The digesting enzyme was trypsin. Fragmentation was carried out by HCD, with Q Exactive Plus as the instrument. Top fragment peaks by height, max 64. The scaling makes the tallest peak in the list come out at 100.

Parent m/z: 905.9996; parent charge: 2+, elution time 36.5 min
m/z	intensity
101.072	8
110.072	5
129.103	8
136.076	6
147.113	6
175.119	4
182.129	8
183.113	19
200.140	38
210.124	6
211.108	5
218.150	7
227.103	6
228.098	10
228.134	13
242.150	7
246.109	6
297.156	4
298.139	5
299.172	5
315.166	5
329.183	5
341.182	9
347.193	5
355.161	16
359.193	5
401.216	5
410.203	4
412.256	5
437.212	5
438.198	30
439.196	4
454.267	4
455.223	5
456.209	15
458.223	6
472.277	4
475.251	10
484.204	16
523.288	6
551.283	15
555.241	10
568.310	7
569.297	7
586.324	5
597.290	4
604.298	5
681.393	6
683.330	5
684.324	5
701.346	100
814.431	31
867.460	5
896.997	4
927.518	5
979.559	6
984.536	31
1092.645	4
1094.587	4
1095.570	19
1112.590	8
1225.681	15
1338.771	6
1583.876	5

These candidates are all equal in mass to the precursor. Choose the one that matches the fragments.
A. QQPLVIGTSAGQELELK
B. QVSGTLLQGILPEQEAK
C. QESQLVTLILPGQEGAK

B - QVSGTLLQGILPEQEAK.

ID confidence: near certain
Fragment ions: 101.072 -> a1, 129.103 -> y1-H2O, 147.113 -> y1, 200.140 -> a2, 210.124 -> b2-H2O, 211.108 -> b2-NH3, 218.150 -> y2, 227.103 -> int(PE), 228.098 -> int(SGT-H2O), 228.134 -> b2, 242.150 -> int(LQ), 246.109 -> int(SGT), 297.156 -> b3-H2O, 298.139 -> b3-NH3, 299.172 -> int(LQG), 315.166 -> b3, 329.183 -> y3-H2O, 347.193 -> y3, 355.161 -> b4-NH3, 359.193 -> int(SGTL), 412.256 -> int(LLQG), 455.223 -> b5-H2O, 456.209 -> b5-NH3, 458.223 -> y4-NH3, 475.251 -> y4, 484.204 -> int(PEQE), 555.241 -> int(PEQEA), 568.310 -> b6-H2O, 569.297 -> b6-NH3, 586.324 -> b6, 604.298 -> y5, 681.393 -> b7-H2O, 683.330 -> y6-H2O, 684.324 -> y6-NH3, 701.346 -> y6, 814.431 -> y7, 867.460 -> b9-NH3, 896.997 -> parent-H2O++, 927.518 -> y8, 979.559 -> b10-H2O, 984.536 -> y9, 1092.645 -> b11-H2O, 1094.587 -> y10-H2O, 1095.570 -> y10-NH3, 1112.590 -> y10, 1225.681 -> y11, 1338.771 -> y12, 1583.876 -> y15